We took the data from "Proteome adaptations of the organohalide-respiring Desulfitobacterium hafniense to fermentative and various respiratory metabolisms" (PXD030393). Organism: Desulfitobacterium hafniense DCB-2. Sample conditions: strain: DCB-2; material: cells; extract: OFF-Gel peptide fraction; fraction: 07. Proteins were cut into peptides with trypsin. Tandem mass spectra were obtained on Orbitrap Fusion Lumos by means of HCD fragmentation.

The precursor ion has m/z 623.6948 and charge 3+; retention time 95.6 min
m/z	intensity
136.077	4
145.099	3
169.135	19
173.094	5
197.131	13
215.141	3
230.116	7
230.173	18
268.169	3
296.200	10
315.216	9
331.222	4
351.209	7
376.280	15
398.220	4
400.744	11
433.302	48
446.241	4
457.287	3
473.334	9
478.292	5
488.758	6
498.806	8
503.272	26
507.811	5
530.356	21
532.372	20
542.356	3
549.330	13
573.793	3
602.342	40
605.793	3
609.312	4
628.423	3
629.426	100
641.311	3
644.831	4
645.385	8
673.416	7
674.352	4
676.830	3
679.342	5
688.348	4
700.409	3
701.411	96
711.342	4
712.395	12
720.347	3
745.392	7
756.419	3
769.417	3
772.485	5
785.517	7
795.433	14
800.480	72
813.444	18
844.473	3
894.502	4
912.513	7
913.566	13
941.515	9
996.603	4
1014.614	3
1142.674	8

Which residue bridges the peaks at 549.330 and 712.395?
The distance between the peaks is 163.065, which fits the residue mass of tyrosine (Y), 163.063.

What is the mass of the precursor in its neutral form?
M = (m/z − 1.00728) × 3 = 1868.063 Da.

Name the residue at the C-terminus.
Lysine, written K.

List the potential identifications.
(tmt)-TFAYTVLAQDGPK(tmt) - almost certain

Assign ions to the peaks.
- y1, 376.28
- y2, 473.33
- y3, 530.36
- y4, 645.39
- b1, 331.22
- b2, 478.29
- b3, 549.33
- b4, 712.40
- b5, 813.44
- b6, 912.51
- y5-NH3, 756.42
- b5-H2O, 795.43
- b6-H2O, 894.50
- Imm-Y, 136.08
- whole tag, 230.17

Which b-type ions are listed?
b1, b2, b3, b4, b5 and b6.

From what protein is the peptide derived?
Methyl-accepting chemotaxis sensory transducer (Dhaf_3774, B8FRN0), residues 143 to 155.